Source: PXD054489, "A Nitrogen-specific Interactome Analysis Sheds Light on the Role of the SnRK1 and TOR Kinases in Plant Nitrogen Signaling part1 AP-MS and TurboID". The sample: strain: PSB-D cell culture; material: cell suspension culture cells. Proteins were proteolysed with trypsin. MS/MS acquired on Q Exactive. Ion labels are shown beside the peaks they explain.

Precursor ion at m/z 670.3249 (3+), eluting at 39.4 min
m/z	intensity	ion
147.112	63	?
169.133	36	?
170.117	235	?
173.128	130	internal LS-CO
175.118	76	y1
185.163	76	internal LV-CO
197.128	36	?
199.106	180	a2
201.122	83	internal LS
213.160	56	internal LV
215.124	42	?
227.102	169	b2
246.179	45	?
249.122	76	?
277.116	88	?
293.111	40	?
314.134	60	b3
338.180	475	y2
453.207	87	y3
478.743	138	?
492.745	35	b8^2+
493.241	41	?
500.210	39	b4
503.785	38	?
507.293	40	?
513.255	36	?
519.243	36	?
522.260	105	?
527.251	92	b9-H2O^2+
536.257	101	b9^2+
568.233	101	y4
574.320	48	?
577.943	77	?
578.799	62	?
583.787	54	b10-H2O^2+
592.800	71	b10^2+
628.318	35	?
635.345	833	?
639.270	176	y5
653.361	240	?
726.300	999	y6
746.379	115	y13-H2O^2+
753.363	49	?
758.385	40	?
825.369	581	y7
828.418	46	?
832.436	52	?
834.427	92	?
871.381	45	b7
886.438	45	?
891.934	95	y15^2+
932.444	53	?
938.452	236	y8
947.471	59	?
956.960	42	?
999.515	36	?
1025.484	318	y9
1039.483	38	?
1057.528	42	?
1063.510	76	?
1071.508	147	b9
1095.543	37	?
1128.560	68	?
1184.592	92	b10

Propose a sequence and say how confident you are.
PESWKDQLSLVSADDYR
Probability: 99%

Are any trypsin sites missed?
Missed cleavage count: 1; located after K5.

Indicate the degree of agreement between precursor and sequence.
m/z calculated: 670.3252. Resulting error: -0.5 ppm.

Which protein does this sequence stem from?
Probable alpha,alpha-trehalose-phosphate synthase [UDP-forming] 11 (TPS11, Q9ZV48), residues 3 to 19 (shared; other genes: 3).

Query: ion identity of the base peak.
Assignment for m/z 726.300: y6, i.e. the last 6 residues (SADDYR), charge 1+.